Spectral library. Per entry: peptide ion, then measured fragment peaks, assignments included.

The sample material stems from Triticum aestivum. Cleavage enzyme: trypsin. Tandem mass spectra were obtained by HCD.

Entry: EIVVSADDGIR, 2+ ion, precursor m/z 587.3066
110.0715 = 33
112.0874 = 10 (Imm-R-NH3)
120.0810 = 83
129.0662 = 11
129.1026 = 67
130.0866 = 25
136.0760 = 54
141.1024 = 12
143.1179 = 12
147.0771 = 9
147.1133 = 42
155.1184 = 10
158.0928 = 9 (y1-NH3)
159.1135 = 9
169.0978 = 9
169.1339 = 15
171.1131 = 10
171.1494 = 17
173.1290 = 12
175.1195 = 80 (y1)
183.1123 = 12
187.1086 = 8
187.1451 = 8
197.1288 = 22
199.1448 = 9
200.1397 = 34
201.1230 = 15
203.1209 = 9
204.1347 = 7
215.1395 = 90 (a2)
225.1244 = 9 (b2-H2O)
226.1203 = 8
228.1360 = 11
233.1654 = 7
243.1345 = 54 (b2)
251.1221 = 8
288.1348 = 26
301.1888 = 24
306.1470 = 10
324.1922 = 13 (b3-H2O)
342.2051 = 13 (b3)
345.2255 = 37 (y3)
432.2461 = 20
446.2558 = 9
460.2538 = 25 (y4)
494.7788 = 27
515.3244 = 11
559.3375 = 9
567.2534 = 24
575.2827 = 9 (y5)
638.2895 = 48
646.3182 = 20 (y6)
656.3980 = 8
725.4726 = 29
733.3495 = 100 (y7)
737.3604 = 33
742.4124 = 7
832.4170 = 57 (y8)
868.4002 = 16 (b9-H2O)
869.5462 = 16
870.5222 = 8
891.4979 = 14
931.4854 = 46 (y9)
998.5583 = 15
Estimated probability: 99%

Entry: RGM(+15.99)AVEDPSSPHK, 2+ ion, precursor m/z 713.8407
110.0718 = 22 (Imm-H)
129.1022 = 12 (y1-H2O)
130.0871 = 5 (y1-NH3)
147.1128 = 11 (y1)
157.1090 = 5
175.1198 = 9
207.1259 = 19 (internal PH-CO)
208.4579 = 6
225.7781 = 8
235.1201 = 36 (internal PH)
253.1312 = 10
266.1610 = 9 (y2-H2O)
284.1727 = 22 (y2)
327.8459 = 6
363.2123 = 10 (y3-H2O)
367.9459 = 6
370.2512 = 5
381.2260 = 47 (y3)
387.1985 = 6
412.2635 = 5
468.2559 = 7 (y4)
506.2381 = 8 (internal PSSPH)
524.2533 = 6
531.2755 = 7 (b5)
608.8024 = 7
634.3327 = 13 (y6-H2O)
649.2915 = 12
649.7997 = 14
652.3430 = 77 (y6)
660.3083 = 8 (b6)
672.8419 = 22
673.3350 = 9
681.8405 = 74 (precursor-CH4SO^2+)
684.3195 = 8
694.3200 = 13
704.8379 = 22 (precursor-H2O^2+)
711.3437 = 100 (b7-CH4SO)
775.3407 = 84 (b7)
879.7576 = 6
895.4412 = 5
959.4120 = 7 (b9)
964.4607 = 13
982.4545 = 34 (b10-CH4SO)
983.8636 = 6
1028.4486 = 14 (b10-H2O)
1046.4642 = 22 (b10)
1133.0481 = 6
Estimated probability: 99%